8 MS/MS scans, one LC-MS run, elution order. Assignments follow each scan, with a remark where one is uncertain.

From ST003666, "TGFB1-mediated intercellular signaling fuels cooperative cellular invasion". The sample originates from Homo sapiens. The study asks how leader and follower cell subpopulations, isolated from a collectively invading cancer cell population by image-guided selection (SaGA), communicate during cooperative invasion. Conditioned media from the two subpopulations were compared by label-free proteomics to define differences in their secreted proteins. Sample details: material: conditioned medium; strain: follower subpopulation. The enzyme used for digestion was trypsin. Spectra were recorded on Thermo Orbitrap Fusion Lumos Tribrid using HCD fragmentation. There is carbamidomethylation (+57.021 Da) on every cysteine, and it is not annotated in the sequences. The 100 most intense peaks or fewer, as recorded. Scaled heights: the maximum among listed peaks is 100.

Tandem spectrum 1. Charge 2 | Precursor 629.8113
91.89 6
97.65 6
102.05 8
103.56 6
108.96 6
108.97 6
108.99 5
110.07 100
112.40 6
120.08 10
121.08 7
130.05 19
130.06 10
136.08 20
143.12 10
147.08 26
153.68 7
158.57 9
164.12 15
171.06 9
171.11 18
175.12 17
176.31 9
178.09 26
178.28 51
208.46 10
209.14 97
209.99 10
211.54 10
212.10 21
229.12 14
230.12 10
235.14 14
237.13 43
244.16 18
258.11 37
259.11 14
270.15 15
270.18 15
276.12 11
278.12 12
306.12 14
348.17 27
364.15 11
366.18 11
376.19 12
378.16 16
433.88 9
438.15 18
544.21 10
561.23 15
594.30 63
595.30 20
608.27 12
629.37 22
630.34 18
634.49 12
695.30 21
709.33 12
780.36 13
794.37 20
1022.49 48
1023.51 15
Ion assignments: 175.12: y1, 594.30: y5, 709.33: y6, 780.36: y7, 1022.49: y9, 237.13: b2, 366.18: b3, 348.17: b3-H2O, 209.14: a2, 229.12: VE internal, 258.11: ADA internal, 102.05: immonium E, 110.07: immonium H, 136.08: immonium Y, 259.11: ADA internal isotope, 595.30: y5 isotope
Putative peptide: HVELADAGQYR
Certainty: 0.99
Share of listed intensity explained: 46%; Backbone bonds with an ion: 6 of 10; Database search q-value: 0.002; Stretches of unproven order: H1-V2, A7-Y10

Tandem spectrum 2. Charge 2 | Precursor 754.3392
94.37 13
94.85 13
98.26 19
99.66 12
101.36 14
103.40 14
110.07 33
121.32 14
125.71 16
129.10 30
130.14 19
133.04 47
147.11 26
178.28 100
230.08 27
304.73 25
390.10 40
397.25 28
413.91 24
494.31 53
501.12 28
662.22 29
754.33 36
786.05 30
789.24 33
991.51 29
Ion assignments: 147.11: y1, 397.25: y3, 494.31: y4, 230.08: b2, 390.10: b3, 129.10: y1-H2O, 110.07: immonium H, 133.04: immonium C(cam)
Putative peptide: DNCPFHDQPHLK
Certainty: 0.85
Share of listed intensity explained: 38%; Backbone bonds with an ion: 5 of 11; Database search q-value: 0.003; Stretches of unproven order: D1-N2, P4-Q8, H10-L11

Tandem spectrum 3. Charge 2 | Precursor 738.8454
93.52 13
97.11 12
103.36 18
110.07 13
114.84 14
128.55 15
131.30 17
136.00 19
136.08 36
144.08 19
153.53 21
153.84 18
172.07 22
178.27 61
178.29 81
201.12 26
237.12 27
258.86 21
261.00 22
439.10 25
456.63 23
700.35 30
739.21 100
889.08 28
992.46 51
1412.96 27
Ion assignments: 700.35: y5, 992.46: y7, 172.07: b2, 144.08: a2, 110.07: immonium H, 136.08: immonium Y
Putative peptide: NGEAIYETHTWR
Certainty: 0.70

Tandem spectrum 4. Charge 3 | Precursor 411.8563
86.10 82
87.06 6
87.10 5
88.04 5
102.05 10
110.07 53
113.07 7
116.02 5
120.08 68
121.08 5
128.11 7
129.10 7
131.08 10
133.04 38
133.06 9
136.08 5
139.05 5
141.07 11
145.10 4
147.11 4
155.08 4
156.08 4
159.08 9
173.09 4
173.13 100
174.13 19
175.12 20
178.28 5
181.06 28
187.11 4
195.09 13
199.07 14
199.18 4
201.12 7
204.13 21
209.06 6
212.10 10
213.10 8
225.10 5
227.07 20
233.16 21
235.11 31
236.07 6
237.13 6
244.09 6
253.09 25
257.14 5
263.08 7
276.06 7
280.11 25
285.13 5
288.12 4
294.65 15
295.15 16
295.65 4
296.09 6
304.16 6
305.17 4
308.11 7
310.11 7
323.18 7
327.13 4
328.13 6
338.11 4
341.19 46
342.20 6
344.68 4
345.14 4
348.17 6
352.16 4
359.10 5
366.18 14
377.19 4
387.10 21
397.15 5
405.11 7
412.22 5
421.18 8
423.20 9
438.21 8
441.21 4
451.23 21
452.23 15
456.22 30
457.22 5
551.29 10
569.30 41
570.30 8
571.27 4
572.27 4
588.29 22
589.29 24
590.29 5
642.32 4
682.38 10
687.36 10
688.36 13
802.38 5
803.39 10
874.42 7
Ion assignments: 147.11: y1, 204.13: y2, 341.19: y3, 456.22: y4, 569.30: y5, 682.38: y6, 405.11: b3, 129.10: y1-H2O, 187.11: y2-NH3, 323.18: y3-H2O, 438.21: y4-H2O, 551.29: y5-H2O, 227.07: b2-H2O, 387.10: b3-H2O, 102.05: a1, 310.11: DHG internal, 366.18: LDH internal, 423.20: LDHG internal, 86.10: immonium L/I, 88.04: immonium D, 110.07: immonium H, 120.08: immonium F, 133.04: immonium C(cam), 87.10: immonium L/I isotope, 121.08: immonium F isotope, 342.20: y3 isotope, 457.22: y4 isotope, 570.30: y5 isotope
Putative peptide: EDCFILDHGK
Certainty: 0.99
Share of listed intensity explained: 43%; Backbone bonds with an ion: 7 of 9; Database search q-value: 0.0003; Stretches of unproven order: E1-C3

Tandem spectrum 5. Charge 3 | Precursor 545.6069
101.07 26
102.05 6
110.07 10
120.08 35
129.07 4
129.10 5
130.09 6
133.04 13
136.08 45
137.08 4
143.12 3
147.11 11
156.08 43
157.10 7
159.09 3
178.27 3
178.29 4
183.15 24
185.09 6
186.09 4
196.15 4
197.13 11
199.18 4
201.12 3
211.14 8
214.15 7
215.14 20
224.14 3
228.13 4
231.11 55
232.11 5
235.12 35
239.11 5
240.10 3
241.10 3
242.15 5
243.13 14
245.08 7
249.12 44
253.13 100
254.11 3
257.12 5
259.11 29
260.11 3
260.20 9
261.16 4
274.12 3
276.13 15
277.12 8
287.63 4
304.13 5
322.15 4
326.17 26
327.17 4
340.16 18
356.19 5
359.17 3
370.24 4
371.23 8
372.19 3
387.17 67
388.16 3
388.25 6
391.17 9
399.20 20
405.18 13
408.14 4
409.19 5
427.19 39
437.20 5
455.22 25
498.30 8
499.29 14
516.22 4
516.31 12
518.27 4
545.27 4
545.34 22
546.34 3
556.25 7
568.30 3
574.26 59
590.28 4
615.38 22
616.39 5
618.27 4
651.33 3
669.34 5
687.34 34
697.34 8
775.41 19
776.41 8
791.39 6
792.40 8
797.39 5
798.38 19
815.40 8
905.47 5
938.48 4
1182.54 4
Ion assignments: 147.11: y1, 260.20: y2, 388.25: y3, 516.31: y4, 615.38: y5, 775.41: y6, 938.48: y7, 1182.54: y9, 243.13: b2, 568.30: b5, 697.34: b6, 129.10: y1-H2O, 130.09: y1-NH3, 370.24: y3-H2O, 371.23: y3-NH3, 498.30: y4-H2O, 499.29: y4-NH3, 215.14: a2, 101.07: immonium Q, 102.05: immonium E, 133.04: immonium C(cam), 136.08: immonium Y, 137.08: immonium Y isotope, 616.39: y5 isotope, 776.41: y6 isotope
Putative peptide: IEPIDEYCVQQLK
Certainty: 0.99
Share of listed intensity explained: 22%; Backbone bonds with an ion: 10 of 12; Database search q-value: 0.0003; Stretches of unproven order: I1-E2, P3-I4

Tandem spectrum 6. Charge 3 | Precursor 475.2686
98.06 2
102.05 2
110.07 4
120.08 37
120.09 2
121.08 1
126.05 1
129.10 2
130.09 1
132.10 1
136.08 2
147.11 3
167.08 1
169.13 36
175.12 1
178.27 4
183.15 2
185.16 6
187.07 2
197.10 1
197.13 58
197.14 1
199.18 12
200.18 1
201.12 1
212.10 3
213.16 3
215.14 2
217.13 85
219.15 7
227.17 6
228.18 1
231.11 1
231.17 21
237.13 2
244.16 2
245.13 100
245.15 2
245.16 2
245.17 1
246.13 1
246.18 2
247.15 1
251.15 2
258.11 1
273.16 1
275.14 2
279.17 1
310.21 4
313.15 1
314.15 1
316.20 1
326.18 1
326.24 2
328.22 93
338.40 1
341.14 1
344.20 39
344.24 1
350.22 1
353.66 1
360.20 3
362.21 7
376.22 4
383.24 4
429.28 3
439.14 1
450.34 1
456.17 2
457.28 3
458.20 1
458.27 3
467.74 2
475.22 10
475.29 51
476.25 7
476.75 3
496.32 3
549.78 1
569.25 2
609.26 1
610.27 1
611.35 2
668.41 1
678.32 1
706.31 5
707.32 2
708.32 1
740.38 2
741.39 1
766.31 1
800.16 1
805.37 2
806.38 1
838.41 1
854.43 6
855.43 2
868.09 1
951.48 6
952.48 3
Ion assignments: 147.11: y1, 246.18: y2, 383.24: y3, 496.32: y4, 611.35: y5, 740.38: y6, 854.43: y7, 951.48: y8, 549.78: y9++, 227.17: b2, 326.24: b3, 129.10: y1-H2O, 130.09: y1-NH3, 467.74: y8-NH3++, 199.18: a2, 102.05: immonium E, 110.07: immonium H, 120.08: immonium F, 121.08: immonium F isotope, 200.18: a2 isotope, 228.18: b2 isotope, 741.39: y6 isotope, 855.43: y7 isotope, 952.48: y8 isotope
Putative peptide: ILVFPNEDLHVK
Certainty: 0.99
Share of listed intensity explained: 15%; Backbone bonds with an ion: 10 of 11; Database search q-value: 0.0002; Stretches of unproven order: none

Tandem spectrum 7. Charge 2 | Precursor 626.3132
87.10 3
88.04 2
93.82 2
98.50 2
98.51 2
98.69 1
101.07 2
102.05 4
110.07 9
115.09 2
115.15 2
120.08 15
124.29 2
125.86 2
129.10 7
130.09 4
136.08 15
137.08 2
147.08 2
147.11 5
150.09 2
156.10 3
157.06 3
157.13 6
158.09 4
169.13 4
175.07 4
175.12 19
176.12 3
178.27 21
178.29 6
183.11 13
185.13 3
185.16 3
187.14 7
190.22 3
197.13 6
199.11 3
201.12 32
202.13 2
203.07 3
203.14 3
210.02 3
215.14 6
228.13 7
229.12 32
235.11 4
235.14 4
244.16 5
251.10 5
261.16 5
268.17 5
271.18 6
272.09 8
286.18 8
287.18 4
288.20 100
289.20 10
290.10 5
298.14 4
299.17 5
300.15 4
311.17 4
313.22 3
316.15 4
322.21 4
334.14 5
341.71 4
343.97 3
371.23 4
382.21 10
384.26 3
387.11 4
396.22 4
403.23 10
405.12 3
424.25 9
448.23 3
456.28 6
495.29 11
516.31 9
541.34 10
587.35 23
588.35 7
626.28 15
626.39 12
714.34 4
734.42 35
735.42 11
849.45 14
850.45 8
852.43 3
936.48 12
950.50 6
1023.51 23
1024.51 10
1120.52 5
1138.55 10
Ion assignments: 175.12: y1, 288.20: y2, 403.23: y3, 516.31: y4, 587.35: y5, 734.42: y6, 849.45: y7, 936.48: y8, 1023.51: y9, 1138.55: y10, 229.12: b2, 316.15: b3, 158.09: y1-NH3, 271.18: y2-NH3, 1120.52: y10-H2O, 298.14: b3-H2O, 201.12: a2, 147.08: SS-CO internal, 157.13: AL-CO internal, 175.07: SS internal, 185.13: AL internal, 203.07: DS internal, 272.09: DSS-H2O internal, 290.10: DSS internal, 300.15: ALD internal, 334.14: DFA internal, 405.12: DSSD internal, 88.04: immonium D, 120.08: immonium F, 176.12: y1 isotope, 202.13: a2 isotope, 289.20: y2 isotope, 588.35: y5 isotope, 735.42: y6 isotope, 850.45: y7 isotope
Putative peptide: IDSSDFALDIR
Certainty: 0.99
Share of listed intensity explained: 57%; Backbone bonds with an ion: 10 of 10; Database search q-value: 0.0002; Stretches of unproven order: none

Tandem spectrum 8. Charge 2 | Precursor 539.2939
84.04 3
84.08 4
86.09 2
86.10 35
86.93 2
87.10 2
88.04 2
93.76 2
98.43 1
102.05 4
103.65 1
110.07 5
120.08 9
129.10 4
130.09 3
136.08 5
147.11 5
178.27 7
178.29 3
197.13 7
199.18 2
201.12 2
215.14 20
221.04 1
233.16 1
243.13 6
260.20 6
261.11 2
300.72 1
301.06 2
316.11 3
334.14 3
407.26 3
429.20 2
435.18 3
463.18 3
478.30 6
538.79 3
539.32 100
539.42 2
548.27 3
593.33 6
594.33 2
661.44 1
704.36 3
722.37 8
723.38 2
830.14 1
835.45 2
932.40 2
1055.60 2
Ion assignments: 147.11: y1, 260.20: y2, 407.26: y3, 478.30: y4, 593.33: y5, 722.37: y6, 835.45: y7, 243.13: b2, 129.10: y1-H2O, 130.09: y1-NH3, 704.36: y6-H2O, 102.05: a1, 215.14: a2, 334.14: DAF internal, 429.20: LEDA internal, 463.18: EDAF internal, 84.04: immonium E-H2O, 84.08: immonium K-NH3, 86.10: immonium L/I, 88.04: immonium D, 120.08: immonium F, 87.10: immonium L/I isotope
Putative peptide: ELLEDAFLK
Certainty: 0.99
Share of listed intensity explained: 45%; Backbone bonds with an ion: 7 of 8; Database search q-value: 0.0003; Stretches of unproven order: E1-L2